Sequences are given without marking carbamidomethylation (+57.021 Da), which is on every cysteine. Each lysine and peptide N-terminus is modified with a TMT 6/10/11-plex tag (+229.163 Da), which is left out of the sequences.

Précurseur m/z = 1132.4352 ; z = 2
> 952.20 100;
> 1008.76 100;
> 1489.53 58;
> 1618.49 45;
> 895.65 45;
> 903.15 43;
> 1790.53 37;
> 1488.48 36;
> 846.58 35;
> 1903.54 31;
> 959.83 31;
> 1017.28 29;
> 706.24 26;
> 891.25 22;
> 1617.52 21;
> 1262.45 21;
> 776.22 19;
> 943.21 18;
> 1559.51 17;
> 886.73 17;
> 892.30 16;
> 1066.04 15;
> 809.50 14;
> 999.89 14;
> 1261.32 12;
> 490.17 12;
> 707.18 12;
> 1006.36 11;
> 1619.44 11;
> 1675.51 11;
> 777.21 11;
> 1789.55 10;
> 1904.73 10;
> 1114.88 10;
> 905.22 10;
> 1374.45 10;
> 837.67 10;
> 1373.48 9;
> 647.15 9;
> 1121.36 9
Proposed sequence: MESEGGADDS[+79.9663]AEEGDLLDD
Estimated confidence: 99%
Other contenders: -
Modifications: phosphorylation on S10
Formula: C83[13C]4H136N20[15N]O45PS
Calculated mass: 2262.8562 Da
Share of listed intensity explained: 30%
Bond coverage: 10 of 18
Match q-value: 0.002
Source protein: Heterogeneous nuclear ribonucleoproteins C1/C2 (HNRNPC, P07910)
Residues: 251-269
Observed mass: 2262.856 Da
Cleavage: one end was not made by the enzyme
Residues the ladder does not order: S3-E4, G5-A7, S10-A11, G14-D15, L16-D19
Annotated peaks:
> 952.20 100 ?;
> 1008.76 100 ?;
> 1489.53 58 ?;
> 1618.49 45 ?;
> 895.65 45 ?;
> 903.15 43 ?;
> 1790.53 37 ?;
> 1488.48 36 b12;
> 846.58 35 ?;
> 1903.54 31 y18;
> 959.83 31 ?;
> 1017.28 29 ?;
> 706.24 26 b4;
> 891.25 22 b7;
> 1617.52 21 b13;
> 1262.45 21 ?;
> 776.22 19 y7;
> 943.21 18 ?;
> 1559.51 17 ?;
> 886.73 17 ?;
> 892.30 16 b7 13C;
> 1066.04 15 ?;
> 809.50 14 ?;
> 999.89 14 ?;
> 1261.32 12 b11-98;
> 490.17 12 b2;
> 707.18 12 b4 13C;
> 1006.36 11 b8;
> 1619.44 11 ?;
> 1675.51 11 ?;
> 777.21 11 y7 13C;
> 1789.55 10 b15;
> 1904.73 10 y18 13C;
> 1114.88 10 ?;
> 905.22 10 y8;
> 1374.45 10 y12 13C;
> 837.67 10 ?;
> 1373.48 9 y12;
> 647.15 9 y6;
> 1121.36 9 b9

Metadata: Sample source (organism): Homo sapiens. Conditions of this sample: strain: HEK293T; material: cells; extract: phosphopeptide enrichment (Fe-NTA); fraction: 1. The enzyme used for digestion was trypsin. MS instrument: Orbitrap Fusion Lumos | fragmentation: CID. Fragments were measured at unit resolution, so match them within 0.5 m/z.